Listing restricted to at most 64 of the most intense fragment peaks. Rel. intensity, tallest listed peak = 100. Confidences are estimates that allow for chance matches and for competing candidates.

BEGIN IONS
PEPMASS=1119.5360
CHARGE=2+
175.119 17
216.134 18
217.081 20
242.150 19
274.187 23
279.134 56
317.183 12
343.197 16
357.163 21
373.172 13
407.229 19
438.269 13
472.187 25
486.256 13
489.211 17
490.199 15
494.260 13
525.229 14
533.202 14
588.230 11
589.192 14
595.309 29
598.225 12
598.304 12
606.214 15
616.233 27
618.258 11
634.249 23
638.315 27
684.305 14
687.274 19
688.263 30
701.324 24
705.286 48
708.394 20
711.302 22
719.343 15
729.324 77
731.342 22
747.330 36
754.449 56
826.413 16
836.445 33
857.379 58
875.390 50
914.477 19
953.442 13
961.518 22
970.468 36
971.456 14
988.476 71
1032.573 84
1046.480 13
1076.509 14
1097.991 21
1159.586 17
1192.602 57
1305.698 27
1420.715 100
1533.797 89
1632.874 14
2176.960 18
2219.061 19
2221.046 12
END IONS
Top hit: SEMSGNVIDLC(cam)PVGALTSKPY (confidence 90%)
Mods: carbamidomethylation on C11; Molecular formula: C96H156N24O33S2; Monoisotopic mass: 2237.0708 Da; Mass error: -6.0 ppm; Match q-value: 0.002; Protein match: NADH-ubiquinone oxidoreductase 75 kDa subunit, mitochondrial (NEMVEDRAFT_v1g226219, A7RI03); Position in protein: 224-244; Cleavage: one end was not made by the enzyme; Stretches of unproven order: S1-E2, M3-N6, P12-V13, G14-A15, P20-Y21
Ion assignments: 216.134 (internal SK), 217.081 (b2), 242.150 (internal GAL), 279.134 (y2), 317.183 (internal TSK), 343.197 (internal GALT), 407.229 (y3), 438.269 (internal PVGAL), 494.260 (y4), 589.192 (b6-NH3), 595.309 (y5), 606.214 (b6), 687.274 (b7-H2O), 688.263 (b7-NH3), 705.286 (b7), 708.394 (y6), 836.445 (y8), 1032.573 (y10), 1046.480 (b10), 1192.602 (y11), 1305.698 (y12), 1420.715 (y13), 1533.797 (y14), 1632.874 (y15)

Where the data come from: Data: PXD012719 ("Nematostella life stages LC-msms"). Material from Nematostella vectensis was analysed. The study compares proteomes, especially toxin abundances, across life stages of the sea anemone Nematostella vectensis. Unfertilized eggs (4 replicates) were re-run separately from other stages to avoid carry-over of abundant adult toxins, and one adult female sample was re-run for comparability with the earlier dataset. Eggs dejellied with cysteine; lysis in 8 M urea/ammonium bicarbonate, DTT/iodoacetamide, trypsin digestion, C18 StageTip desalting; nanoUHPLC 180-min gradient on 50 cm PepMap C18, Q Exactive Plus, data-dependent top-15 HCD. The protease used was trypsin. Fragments with a clear isotope pattern were recalculated as singly charged ions.